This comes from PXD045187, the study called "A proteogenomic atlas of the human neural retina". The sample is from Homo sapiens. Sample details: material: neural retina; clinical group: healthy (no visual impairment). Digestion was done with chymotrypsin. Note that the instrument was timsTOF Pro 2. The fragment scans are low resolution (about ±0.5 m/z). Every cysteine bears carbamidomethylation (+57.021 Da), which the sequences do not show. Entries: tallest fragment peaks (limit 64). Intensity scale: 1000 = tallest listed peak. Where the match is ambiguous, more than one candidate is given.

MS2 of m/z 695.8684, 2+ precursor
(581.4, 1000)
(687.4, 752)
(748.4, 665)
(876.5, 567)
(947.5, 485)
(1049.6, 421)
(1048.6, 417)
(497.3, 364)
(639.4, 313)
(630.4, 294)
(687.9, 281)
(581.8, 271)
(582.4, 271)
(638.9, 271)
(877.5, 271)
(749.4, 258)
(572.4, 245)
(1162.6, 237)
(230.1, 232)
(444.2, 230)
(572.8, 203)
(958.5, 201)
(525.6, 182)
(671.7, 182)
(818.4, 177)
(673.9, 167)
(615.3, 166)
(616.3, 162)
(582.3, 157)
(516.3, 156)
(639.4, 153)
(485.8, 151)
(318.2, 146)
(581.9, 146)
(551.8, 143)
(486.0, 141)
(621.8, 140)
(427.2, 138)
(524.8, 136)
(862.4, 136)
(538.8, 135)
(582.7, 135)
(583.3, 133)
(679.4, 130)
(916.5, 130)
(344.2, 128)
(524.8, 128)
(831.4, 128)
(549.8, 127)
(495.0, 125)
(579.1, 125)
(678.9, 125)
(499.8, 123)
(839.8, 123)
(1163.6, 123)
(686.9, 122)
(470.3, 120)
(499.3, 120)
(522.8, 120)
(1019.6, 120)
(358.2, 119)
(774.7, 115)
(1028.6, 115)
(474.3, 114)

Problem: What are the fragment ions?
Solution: 748.4 is y6 | 876.5 is y7 | 947.5 is y8 | 474.3 is y8^2 | 1048.6 is y9 | 524.8 is y9^2 | 581.4 is y10^2 | 638.9 is y11^2 | 230.1 is b2 | 444.2 is b4 | 1162.6 is b10 | 427.2 is b4-17 | 497.3 is b5-18 | 615.3 is a6 | 686.9 is p-18^2 | 749.4 is y6 13C | 877.5 is y7 13C | 1163.6 is b10 13C

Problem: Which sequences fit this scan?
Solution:
* NDITAKERFSPL (99%)

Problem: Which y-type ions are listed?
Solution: y6, y7, y8, y9, y10 and y11.

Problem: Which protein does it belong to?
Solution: ATP synthase peripheral stalk subunit OSCP, mitochondrial (ATP5PO, P48047), residues 93 to 104.

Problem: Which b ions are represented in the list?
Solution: b2, b4 and b10.